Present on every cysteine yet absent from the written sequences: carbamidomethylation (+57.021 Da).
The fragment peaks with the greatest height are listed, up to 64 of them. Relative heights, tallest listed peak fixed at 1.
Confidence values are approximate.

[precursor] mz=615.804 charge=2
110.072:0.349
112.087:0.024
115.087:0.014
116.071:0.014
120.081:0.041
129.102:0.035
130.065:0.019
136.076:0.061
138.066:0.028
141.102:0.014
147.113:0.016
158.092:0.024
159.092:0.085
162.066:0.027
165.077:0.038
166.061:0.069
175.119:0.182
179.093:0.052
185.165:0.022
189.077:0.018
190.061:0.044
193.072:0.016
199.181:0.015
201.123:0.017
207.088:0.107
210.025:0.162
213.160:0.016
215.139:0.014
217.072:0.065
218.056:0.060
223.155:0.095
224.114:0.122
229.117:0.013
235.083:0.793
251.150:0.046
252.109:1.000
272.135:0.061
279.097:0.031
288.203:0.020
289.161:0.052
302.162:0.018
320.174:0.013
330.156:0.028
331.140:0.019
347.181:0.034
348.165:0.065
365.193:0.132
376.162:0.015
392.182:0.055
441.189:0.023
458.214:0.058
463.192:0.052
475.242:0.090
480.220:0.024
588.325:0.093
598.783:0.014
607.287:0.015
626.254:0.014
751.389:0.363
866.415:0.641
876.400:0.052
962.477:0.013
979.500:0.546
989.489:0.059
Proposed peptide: QVHDYLHYR - 75%
Neutral mass: 1229.593 Da
Fragment matches: 175.119 y1, 475.242 y3, 588.325 y4, 751.389 y5, 866.415 y6, 365.193 b3, 480.220 b4, 158.092 y1-NH3, 320.174 y2-H2O, 458.214 y3-NH3, 347.181 b3-H2O, 348.165 b3-NH3, 463.192 b4-NH3, 626.254 b5-NH3, 876.400 b7-NH3, 607.287 prec-NH3^2+, 392.182 internal-DYL, 110.072 immonium H, 112.087 immonium R-NH3, 136.076 immonium Y

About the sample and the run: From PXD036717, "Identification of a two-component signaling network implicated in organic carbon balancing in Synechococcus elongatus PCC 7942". The sample comes from Synechococcus elongatus PCC 7942 = FACHB-805. Sample details: strain: PCC 7942; material: cells; genotype: sucrose export strain (CscB-SPS); extract: streptavidin-enriched biotinylated proteins; comparison: RpaA-APEX2 bait versus parent strain without fusion. The enzyme used for digestion was trypsin. Data acquired on Q Exactive. Charge deconvolution was applied to those fragments whose charge was readable.